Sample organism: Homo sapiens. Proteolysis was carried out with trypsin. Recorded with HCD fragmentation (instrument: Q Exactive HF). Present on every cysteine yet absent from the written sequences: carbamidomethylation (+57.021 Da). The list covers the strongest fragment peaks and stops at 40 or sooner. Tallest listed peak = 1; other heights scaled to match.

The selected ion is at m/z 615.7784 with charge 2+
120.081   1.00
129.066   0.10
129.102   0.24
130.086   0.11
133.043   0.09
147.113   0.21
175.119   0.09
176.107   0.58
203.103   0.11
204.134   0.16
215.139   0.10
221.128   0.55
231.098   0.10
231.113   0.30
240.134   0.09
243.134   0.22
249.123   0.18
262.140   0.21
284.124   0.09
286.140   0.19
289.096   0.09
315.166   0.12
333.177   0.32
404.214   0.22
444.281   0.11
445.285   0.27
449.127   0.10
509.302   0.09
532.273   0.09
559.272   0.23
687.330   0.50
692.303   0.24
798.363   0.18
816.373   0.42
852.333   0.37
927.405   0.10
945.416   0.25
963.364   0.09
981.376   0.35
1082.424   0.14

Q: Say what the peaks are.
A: {"y1 +K": 147.113, "y2 +G": 204.134, "y3 +E": 333.177, "y5 +PE": 559.272, "y7 +AG": 687.330, "y8 +E": 816.373, "y9 +E": 945.416, "b3 +GDL": 286.140, "y1-18": 129.102, "y1-17": 130.086, "y3-18": 315.166, "y8-18": 798.363, "y9-18": 927.405, "internal GPE": 284.124}

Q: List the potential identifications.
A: GDLEEAGPEEGK
Confidence: 0.99